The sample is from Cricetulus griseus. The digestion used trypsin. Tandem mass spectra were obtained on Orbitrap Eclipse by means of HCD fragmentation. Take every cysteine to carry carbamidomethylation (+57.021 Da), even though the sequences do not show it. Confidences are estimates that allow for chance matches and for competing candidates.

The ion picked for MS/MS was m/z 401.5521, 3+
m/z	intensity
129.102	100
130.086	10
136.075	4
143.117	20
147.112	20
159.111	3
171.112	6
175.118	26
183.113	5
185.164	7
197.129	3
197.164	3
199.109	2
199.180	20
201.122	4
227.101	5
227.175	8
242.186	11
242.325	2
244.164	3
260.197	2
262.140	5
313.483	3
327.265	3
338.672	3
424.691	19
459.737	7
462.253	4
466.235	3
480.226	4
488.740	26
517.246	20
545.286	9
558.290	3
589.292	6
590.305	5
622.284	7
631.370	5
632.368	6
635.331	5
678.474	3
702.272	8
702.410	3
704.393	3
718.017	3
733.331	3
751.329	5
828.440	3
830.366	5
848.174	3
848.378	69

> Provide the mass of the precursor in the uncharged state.
Using (m/z − 1.00728) × 3, the mass is 1201.634 Da.

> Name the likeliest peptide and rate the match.
LLKPECSLDK
Match confidence: 99%

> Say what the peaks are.
y1-H2O (129.102), y1-NH3 (130.086), y1 (147.112), int(SL-H2O) (183.113), int(PE-CO) (199.109), a2 (199.180), int(SL) (201.122), int(PE) (227.101), b2 (227.175), int(LK) (242.186), y2 (262.140), y7^2+ (424.691), y4 (462.253), y8-NH3^2+ (480.226), y8^2+ (488.740), y9^2+ (545.286), y5 (622.284), int(PECSLD) (702.272), y6-H2O (733.331), y6 (751.329), b7 (828.440), y7-H2O (830.366), y7 (848.378)

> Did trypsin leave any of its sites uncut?
No missed cleavages.

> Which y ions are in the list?
y1, y2, y4, y5, y6, y7, y8 and y9.

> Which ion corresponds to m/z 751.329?
For m/z 751.329, the assignment is y6: the last 6 residues (ECSLDK), charge 1+.